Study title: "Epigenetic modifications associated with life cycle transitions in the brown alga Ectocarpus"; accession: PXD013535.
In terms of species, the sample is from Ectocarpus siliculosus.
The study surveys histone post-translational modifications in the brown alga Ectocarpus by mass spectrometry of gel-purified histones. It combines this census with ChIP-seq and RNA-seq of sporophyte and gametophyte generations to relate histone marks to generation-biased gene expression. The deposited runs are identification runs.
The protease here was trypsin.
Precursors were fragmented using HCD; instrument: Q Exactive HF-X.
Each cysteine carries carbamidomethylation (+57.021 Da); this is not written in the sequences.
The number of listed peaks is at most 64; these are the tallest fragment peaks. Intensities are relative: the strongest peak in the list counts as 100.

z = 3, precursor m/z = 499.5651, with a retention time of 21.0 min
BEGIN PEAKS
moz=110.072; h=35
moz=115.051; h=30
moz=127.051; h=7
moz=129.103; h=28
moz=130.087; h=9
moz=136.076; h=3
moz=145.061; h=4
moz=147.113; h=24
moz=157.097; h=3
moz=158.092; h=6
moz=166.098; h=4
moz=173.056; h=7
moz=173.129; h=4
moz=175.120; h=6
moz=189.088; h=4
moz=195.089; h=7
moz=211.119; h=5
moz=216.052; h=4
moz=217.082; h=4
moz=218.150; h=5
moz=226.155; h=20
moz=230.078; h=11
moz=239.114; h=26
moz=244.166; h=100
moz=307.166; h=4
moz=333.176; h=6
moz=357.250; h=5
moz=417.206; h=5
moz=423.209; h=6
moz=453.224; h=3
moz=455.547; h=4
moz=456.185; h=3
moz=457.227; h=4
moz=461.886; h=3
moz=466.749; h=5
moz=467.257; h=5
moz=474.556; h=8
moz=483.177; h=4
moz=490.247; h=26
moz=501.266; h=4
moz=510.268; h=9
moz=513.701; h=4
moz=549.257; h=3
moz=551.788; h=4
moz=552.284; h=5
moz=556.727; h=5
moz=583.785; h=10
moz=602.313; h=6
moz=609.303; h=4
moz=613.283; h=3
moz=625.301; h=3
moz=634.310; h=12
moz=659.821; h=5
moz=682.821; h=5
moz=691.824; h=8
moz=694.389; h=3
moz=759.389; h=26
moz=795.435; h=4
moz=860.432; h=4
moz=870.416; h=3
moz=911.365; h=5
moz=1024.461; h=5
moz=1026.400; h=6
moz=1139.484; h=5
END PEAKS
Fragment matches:
147.113,y1 +K
244.166,y2 +P
357.250,y3 +I
694.389,y6 +EAH
795.435,y7 +T
466.749,y8(2+) +H
510.268,y9(2+) +S
583.785,y10(2+) +M(+15.99)
634.310,y11(2+) +T
423.209,y11(3+)
691.824,y12(2+) +D
115.051,b2 +GG
230.078,b3 +D
129.103,y1-H2O
130.087,y1-NH3
226.155,y2-H2O
501.266,y9-H2O(2+)
551.788,y10-CH4SO(2+)
602.313,y11-CH4SO(2+)
625.301,y11-H2O(2+)
659.821,y12-CH4SO(2+)
682.821,y12-H2O(2+)
145.061,internal GD-CO
173.056,internal GD
189.088,internal DT-CO
211.119,internal HT-CO
217.082,internal DT
239.114,internal HT
110.072,Imm-H
Rank 1: GGDTM(+15.99)SHTEAHIPK
Reliability: confident
Formula: C61H97N19O23S; Calculated mass: 1495.6725 Da; Explained intensity: 66%; Backbone bonds with an ion: 10 of 13; Protein: Uncharacterized protein (Esi_0067_0079, D7G5T2); Protein positions: 142-155; Species: Ectocarpus siliculosus; Precursor neutral mass: 1495.673 Da; Order not fixed by the main ion series: E9-H11